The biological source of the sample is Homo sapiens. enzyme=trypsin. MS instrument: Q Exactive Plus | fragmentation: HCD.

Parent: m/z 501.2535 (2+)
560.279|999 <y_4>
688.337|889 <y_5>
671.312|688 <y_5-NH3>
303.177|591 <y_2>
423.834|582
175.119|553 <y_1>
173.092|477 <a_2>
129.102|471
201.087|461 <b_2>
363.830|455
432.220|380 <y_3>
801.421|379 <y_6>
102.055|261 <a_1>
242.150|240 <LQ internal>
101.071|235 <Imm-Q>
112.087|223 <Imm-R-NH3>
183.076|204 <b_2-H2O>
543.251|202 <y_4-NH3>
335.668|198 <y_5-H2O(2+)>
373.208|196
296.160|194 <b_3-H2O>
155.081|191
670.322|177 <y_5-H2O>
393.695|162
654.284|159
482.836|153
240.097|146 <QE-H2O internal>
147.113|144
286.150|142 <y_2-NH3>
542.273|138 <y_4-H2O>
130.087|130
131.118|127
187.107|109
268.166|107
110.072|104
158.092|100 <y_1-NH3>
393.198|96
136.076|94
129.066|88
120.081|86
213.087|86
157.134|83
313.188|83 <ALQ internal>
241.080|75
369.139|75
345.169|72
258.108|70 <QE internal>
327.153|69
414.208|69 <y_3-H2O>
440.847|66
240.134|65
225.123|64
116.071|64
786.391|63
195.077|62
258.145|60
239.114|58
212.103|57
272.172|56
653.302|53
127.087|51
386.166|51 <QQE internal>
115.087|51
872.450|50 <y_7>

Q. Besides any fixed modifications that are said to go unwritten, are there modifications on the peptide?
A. No, none to report.

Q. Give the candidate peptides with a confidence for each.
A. EALQQEQR, probability 0.99

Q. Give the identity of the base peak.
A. Identity of m/z 560.279: y_4 - the last 4 residues (QEQR), charge 1+.